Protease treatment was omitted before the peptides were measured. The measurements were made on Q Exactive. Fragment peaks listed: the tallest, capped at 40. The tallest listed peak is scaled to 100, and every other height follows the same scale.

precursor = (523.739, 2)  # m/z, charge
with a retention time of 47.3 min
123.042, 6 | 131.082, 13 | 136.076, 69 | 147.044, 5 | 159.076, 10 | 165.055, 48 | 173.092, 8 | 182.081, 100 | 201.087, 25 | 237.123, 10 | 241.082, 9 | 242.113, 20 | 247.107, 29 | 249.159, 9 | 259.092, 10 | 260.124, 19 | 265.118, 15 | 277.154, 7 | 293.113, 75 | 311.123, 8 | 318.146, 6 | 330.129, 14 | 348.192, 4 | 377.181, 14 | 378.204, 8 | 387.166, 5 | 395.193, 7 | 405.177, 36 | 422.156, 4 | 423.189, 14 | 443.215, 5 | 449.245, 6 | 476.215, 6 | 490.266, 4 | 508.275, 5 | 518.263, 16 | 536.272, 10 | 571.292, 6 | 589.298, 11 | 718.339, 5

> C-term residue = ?
Residue: tyrosine (Y).

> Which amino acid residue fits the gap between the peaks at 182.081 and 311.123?
Difference 129.042, in line with glutamate (E) (residue mass 129.043).

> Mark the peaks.
182.081 y1, 311.123 y2, 159.076 b2, 260.124 b3, 423.189 b4, 536.272 b5, 293.113 y2-H2O, 422.156 y3-H2O, 242.113 b3-H2O, 405.177 b4-H2O, 518.263 b5-H2O, 589.298 b6-H2O, 718.339 b7-H2O, 131.082 a2, 395.193 a4, 508.275 a5, 173.092 int. AT, 201.087 int. AE, 237.123 int. TY-CO, 241.082 int. EE-H2O, 247.107 int. TY-H2O, 249.159 int. YI-CO, 259.092 int. EE, 265.118 int. TY, 277.154 int. YI, 330.129 int. AEE, 348.192 int. YIA, 378.204 int. TYI, 443.215 int. IAEE, 136.076 imm(Y)

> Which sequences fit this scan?
SATYIAEEY
Confidence: near certain
Other possibilities: none

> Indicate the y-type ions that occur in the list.
y1 and y2.

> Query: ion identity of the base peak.
That peak, m/z 182.081, is y1: the last residue (Y), charge 1+.

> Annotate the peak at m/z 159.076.
m/z 159.076 is assigned as b2, that is, the first 2 residues (SA), charge 1+.